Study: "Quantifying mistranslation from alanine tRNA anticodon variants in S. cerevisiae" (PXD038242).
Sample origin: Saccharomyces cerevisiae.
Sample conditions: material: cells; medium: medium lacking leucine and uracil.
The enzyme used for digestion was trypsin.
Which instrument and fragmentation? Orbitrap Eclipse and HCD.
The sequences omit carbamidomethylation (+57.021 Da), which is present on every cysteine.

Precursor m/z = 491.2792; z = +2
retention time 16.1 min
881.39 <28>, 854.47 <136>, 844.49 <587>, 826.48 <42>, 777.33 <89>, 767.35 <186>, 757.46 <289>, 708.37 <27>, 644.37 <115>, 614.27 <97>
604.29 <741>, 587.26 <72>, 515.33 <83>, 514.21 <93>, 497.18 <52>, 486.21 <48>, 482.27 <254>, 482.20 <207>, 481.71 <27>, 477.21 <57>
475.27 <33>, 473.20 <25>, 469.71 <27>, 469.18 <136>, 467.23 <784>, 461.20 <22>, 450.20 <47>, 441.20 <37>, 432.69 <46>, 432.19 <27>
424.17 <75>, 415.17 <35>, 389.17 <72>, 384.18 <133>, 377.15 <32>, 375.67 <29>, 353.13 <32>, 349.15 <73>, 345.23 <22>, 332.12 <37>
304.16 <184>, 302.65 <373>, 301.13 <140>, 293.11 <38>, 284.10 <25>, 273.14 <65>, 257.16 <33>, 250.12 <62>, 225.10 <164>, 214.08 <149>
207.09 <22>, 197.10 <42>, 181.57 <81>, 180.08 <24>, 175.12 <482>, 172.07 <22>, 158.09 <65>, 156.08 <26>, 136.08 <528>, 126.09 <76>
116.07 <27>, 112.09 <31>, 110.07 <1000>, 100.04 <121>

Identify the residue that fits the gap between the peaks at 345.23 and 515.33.
Subtraction gives 170.10, which matches the residue mass of lysine (K) with acetylation (170.11).

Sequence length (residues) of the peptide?
Residues: 8.

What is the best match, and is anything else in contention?
HSLEK(ac)AVR (0.99)

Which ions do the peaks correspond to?
| m/z | ion |
|---|---|
| 110.07 | Imm-H |
| 112.09 | Imm-R-NH3 |
| 126.09 | Imm-K(ac)-NH3 |
| 158.09 | y1-NH3 |
| 175.12 | y1 |
| 197.10 | a2 |
| 207.09 | b2-H2O |
| 225.10 | b2 |
| 257.16 | y2-NH3 |
| 345.23 | y3 |
| 467.23 | b4 |
| 482.27 | p-H2O++ |
| 515.33 | y4 |
| 644.37 | y5 |
| 708.37 | b6 |
| 757.46 | y6 |
| 826.48 | y7-H2O |
| 844.49 | y7 |

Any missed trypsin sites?
None present.

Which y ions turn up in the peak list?
y1, y3, y4, y5, y6 and y7.